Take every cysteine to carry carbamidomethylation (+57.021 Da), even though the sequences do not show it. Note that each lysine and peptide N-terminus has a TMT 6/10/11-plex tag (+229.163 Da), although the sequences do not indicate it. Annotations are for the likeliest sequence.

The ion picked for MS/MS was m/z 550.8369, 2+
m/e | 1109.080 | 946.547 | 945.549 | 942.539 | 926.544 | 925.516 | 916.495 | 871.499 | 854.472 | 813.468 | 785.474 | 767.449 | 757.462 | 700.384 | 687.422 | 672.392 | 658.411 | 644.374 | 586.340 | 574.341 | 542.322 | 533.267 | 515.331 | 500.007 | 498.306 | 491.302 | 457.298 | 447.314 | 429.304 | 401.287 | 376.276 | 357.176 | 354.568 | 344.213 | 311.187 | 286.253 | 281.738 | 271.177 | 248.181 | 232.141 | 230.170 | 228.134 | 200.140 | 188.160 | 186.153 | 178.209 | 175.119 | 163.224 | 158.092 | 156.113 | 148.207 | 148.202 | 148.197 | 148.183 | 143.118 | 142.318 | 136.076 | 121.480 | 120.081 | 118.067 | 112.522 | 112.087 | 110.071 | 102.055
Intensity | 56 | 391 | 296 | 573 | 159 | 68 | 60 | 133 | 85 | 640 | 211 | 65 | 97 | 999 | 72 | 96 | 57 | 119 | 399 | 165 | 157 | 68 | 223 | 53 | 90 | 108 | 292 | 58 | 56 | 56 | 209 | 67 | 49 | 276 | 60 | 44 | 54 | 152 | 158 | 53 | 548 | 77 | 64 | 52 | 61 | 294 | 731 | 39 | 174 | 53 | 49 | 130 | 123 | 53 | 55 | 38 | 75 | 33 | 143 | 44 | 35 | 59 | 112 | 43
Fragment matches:
ion	m/z
y1 +R	175.119
y3 +LL	401.287
y4 +N	515.331
y5 +Q[Deamidated]	644.374
y6 +L	757.462
b1 +N	344.213
b2 +L	457.298
b3 +Q[Deamidated]	586.340
b4 +N	700.384
b5 +L	813.468
b6 +L	926.544
y1-17	158.092
y2-17	271.177
y4-17	498.306
a2	429.304
a4	672.392
a5	785.474
parent-17^2	542.322
internal NL-28	200.140
internal NL	228.134
internal LQ[Deamidated]N	357.176
imm R-17	112.087
whole tag	230.170
Best hit: NLQ[Deamidated]NLLR
Match probability: 50%
Other contenders: NIQ[Deamidated]NLLR (50%)
These differ only by I and L, which have the same mass.

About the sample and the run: The biological source of the sample is Felis catus. The peptides come from proteins digested with trypsin. Acquired on Orbitrap Fusion Lumos.